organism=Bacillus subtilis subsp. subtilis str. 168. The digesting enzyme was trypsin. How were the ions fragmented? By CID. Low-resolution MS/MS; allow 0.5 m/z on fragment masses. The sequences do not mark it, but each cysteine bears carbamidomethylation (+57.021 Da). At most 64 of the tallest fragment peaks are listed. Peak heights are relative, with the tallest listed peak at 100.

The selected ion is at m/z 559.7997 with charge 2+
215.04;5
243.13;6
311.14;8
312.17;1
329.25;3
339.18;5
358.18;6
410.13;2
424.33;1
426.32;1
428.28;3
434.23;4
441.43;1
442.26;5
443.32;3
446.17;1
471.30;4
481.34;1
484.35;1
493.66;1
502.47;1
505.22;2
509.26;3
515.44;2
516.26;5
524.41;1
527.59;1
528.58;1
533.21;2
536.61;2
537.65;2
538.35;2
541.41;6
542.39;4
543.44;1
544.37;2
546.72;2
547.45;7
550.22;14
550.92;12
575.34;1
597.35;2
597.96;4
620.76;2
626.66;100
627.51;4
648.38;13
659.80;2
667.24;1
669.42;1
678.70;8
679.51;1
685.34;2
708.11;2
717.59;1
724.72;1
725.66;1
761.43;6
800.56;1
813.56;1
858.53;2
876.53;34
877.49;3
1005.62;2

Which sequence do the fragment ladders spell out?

The precursor at m/z 559.7997, charge 2+, has a neutral mass of 1117.585 Da.

The y-ion series, read from the C-terminus, with a start of 19.018 (water plus a proton):
y? 434.23: +415.21 = an unread stretch
y? 547.45: +113.22 = L/I
y? 648.38: +100.93 = T
y? 761.43: +113.05 = L/I
y? 876.53: +115.10 = D
y? 1005.62: +129.09 = E
Delta (MH+ - last y): 112.97 = L/I

b ladder, starting at 1.007 for a proton, read from the N-terminus:
b2 243.13: +242.12 = possibly E + L/I, or K/Q + N (order not shown)
b3 358.18: +115.05 = D
b4 471.30: +113.12 = L/I
b6 685.34: +214.04 = possibly D + V, or L/I + T (order not shown)
End of the b ladder to MH+ - H2O: 415.24 = an unread stretch

That gives LEDLTL[415.21 Da]; these steps do not settle the rest. L = Leu or Ile.

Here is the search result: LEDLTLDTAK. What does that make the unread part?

- DTAK: calculated 415.207, observed 415.21
Calculated mass 1117.587 Da; observed 1117.585 Da.

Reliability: 99%
Fragment ions:
434.23: y4
547.45: y5
648.38: y6
761.43: y7
876.53: y8
1005.62: y9
243.13: b2
358.18: b3
471.30: b4
685.34: b6
550.92: precursor-H2O++
877.49: y8 isotope